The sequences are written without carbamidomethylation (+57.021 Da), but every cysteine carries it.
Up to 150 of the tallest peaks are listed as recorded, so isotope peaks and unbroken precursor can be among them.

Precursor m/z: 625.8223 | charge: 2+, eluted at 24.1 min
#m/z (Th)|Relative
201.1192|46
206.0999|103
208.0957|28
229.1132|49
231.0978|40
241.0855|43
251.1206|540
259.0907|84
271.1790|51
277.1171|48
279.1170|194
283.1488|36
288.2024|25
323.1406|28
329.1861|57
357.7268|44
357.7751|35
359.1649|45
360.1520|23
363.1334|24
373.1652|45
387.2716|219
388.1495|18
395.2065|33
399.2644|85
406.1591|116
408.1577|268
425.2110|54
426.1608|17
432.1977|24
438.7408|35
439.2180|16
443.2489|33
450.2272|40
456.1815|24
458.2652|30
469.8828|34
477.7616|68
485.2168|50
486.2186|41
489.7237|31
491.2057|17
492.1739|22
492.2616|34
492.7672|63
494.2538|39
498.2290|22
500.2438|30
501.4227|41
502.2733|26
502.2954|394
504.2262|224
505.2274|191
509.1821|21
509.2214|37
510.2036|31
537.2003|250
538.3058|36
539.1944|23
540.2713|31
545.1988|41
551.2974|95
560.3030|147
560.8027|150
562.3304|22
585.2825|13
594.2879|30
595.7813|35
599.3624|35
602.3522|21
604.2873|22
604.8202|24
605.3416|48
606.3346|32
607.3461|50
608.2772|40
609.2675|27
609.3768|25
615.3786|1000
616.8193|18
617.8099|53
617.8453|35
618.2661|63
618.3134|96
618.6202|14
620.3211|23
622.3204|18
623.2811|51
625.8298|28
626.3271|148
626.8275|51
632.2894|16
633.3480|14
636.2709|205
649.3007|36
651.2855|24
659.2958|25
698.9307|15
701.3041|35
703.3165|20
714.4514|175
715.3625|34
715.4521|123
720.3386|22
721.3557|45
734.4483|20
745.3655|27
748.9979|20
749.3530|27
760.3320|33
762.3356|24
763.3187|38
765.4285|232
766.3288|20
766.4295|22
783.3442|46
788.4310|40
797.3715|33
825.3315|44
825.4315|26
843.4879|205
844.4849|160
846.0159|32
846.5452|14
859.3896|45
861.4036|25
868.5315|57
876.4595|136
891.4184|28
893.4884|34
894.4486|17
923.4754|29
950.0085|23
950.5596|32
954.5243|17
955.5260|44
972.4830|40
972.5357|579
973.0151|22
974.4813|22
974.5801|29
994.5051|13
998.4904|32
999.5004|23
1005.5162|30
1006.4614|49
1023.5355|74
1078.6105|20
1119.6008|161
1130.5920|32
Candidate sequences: {"MFEEVLDVLR": "confident, 99%"}
Elemental formula: C56H91N13O17S
Calculated monoisotopic mass: 1249.6377 Da
Cleavages seen: 8 of 9
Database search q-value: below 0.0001
Matched peaks: int(EE-CO) (231.10) | a2 (251.12) | int(EE) (259.09) | y2-NH3 (271.18) | int(FE) (277.12) | b2 (279.12) | y2 (288.20) | y6 2+ (357.73) | y3 (387.27) | int(FEE-H2O) (388.15) | int(FEE) (406.16) | b3 (408.16) | y8-H2O 2+ (477.76) | y4 (502.30) | int(FEEV) (505.23) | b4 (537.20) | y9-H2O 2+ (551.30) | y9 2+ (560.30) | y9 2+ M+1 (560.80) | a5 (608.28) | y5 (615.38) | prec-H2O 2+ (616.82) | b5-H2O (618.27) | b5 (636.27) | y6 (714.45) | y6 M+1 (715.45) | a6 (721.36) | b6 (749.35) | y7 (843.49) | y7 M+1 (844.48) | y8-H2O (954.52) | y8 (972.54) | y9 (1119.60)

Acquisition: The sample was taken from Saccharomyces cerevisiae. Vacuoles were isolated from wild-type and vps35 deletion Saccharomyces cerevisiae grown to stationary phase and analysed by label-free proteomics. The aim was to identify retromer cargoes that accumulate in vacuoles when the retromer subunit Vps35 is missing. Sample conditions: strain: BY4741; material: isolated vacuoles; genotype: vps35 deletion; time: stationary phase. Proteins were digested with trypsin. The mass spectrometer was timsTOF Pro.